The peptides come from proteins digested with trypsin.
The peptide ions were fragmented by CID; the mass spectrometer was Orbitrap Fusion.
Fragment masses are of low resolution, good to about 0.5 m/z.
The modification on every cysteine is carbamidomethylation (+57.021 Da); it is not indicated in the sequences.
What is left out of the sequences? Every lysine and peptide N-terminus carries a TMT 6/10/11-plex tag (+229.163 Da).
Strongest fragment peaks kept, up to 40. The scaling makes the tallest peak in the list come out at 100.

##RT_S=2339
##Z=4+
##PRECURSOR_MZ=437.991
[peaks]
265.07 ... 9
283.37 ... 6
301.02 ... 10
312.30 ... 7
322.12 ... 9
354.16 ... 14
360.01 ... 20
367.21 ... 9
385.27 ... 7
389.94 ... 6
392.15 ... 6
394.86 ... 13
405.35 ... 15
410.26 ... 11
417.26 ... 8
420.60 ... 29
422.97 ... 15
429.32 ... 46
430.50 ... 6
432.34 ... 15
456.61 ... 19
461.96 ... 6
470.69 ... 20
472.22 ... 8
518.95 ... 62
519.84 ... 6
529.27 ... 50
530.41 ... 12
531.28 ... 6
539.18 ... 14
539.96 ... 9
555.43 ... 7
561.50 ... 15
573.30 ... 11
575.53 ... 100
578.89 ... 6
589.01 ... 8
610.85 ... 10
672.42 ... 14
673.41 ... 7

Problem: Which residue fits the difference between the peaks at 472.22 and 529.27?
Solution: The gap amounts to 57.05; the matching residue is glycine (G) at residue mass 57.02.

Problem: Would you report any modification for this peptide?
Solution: No, there is none to report.

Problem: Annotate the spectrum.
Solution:
- 312.30: y2
- 360.01: y9^3+
- 432.34: a2
- 470.69: y8^2+
- 472.22: y3
- 518.95: b7^2+
- 529.27: y4
- 530.41: y4 13C
- 539.18: y9^2+
- 555.43: b3-H2O
- 573.30: b3
- 575.53: b8^2+
- 589.01: y10^2+
- 610.85: b9^2+
- 672.42: b4
- 673.41: b4 13C

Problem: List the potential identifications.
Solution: ETLVHLNLAGCHR (secure)